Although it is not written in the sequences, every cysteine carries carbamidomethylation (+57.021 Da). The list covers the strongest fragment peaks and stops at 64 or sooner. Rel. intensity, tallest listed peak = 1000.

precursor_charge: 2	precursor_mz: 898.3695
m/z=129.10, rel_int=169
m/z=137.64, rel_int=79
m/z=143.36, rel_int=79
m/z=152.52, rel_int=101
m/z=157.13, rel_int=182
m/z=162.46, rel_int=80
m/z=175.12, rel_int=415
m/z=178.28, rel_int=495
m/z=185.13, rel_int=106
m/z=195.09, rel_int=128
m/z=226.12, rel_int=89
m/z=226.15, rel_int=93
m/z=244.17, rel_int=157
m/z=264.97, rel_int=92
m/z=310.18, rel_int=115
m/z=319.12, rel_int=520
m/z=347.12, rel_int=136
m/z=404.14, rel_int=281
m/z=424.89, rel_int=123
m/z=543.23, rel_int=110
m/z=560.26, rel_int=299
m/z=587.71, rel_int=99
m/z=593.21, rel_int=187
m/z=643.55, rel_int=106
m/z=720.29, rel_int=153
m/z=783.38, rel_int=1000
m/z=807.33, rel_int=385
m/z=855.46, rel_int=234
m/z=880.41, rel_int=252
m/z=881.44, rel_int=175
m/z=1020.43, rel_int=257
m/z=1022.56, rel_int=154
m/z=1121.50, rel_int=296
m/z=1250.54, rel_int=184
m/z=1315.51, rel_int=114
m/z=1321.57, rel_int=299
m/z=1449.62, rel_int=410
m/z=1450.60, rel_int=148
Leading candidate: CWGAAETNVSCPQCR [99%]
Mods: only the fixed ones | Chemical formula: C71H110N24O25S3 | Calculated monoisotopic mass: 1794.7236 Da | Bond coverage: 10 of 14 | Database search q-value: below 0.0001 | Source protein: Zinc finger protein RFP (Trim27, Q62158) | Organism: Mus musculus
Ions assigned:
  175.12 y(1)+
  319.12 a(2)+
  347.12 b(2)+
  404.14 b(3)+
  543.23 y(4)-NH3+
  560.26 y(4)+
  720.29 y(5)+
  807.33 y(6)+
  1020.43 y(8)+
  1121.50 y(9)+
  1250.54 y(10)+
  1315.51 b(12)-H2O+
  1321.57 y(11)+
  1449.62 y(13)+

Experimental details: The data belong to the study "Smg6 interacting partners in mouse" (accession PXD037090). Species: Mus musculus. Sample details: material: chromatoid body from testis; genotype: control (Smg6 floxed, Ngn3-Cre negative); extract: DDX4 immunoprecipitation (chromatoid body isolation). Proteins were digested with trypsin. Instrument: LTQ Orbitrap Elite, HCD.